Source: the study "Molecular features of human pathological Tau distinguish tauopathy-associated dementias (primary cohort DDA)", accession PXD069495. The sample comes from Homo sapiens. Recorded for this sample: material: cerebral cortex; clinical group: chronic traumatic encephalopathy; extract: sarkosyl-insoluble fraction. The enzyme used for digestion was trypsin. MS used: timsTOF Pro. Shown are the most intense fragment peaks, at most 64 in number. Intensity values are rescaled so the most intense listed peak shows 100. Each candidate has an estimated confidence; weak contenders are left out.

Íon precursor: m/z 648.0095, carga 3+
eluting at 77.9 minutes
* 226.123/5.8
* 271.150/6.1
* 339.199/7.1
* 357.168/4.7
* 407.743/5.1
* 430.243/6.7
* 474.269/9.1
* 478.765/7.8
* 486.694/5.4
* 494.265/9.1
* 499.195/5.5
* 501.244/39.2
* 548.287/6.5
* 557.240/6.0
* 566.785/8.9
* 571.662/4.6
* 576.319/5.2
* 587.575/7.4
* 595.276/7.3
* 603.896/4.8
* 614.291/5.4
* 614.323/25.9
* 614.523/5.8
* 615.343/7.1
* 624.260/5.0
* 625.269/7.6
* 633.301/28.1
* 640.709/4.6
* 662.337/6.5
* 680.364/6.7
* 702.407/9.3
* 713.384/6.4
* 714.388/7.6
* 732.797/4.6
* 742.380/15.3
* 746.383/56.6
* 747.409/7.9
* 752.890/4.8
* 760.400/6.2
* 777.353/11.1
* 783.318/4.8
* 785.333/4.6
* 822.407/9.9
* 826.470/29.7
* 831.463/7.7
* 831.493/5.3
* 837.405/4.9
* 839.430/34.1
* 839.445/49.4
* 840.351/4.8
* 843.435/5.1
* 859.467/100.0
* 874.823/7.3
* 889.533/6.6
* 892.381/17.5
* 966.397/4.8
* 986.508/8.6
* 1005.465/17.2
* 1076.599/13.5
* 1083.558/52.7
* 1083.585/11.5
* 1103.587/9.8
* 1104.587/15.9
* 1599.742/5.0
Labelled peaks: 501.244 -> y4; 614.323 -> y5 +I; 742.380 -> y6 +Q; 839.430 -> y7 +P; 986.508 -> y8 +F; 1083.558 -> y9 +P; 633.301 -> b5; 746.383 -> b6 +L; 859.467 -> b7 +L; 430.243 -> b7++; 478.765 -> b8++ +P; 1103.587 -> b9 +F; 822.407 -> y7-NH3; 752.890 -> y13-NH3++
Rank 1: TRYPDLLPFPQIPNDR (0.99)
Modifications: none | Monoisotopic mass: 1941.0108 Da | Mass error: -2.1 ppm | Backbone bonds with an ion: 8 of 15 | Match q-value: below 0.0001 | Observed mass: 1941.007 Da | Order not shown by the fragments: T1-D5, P13-R16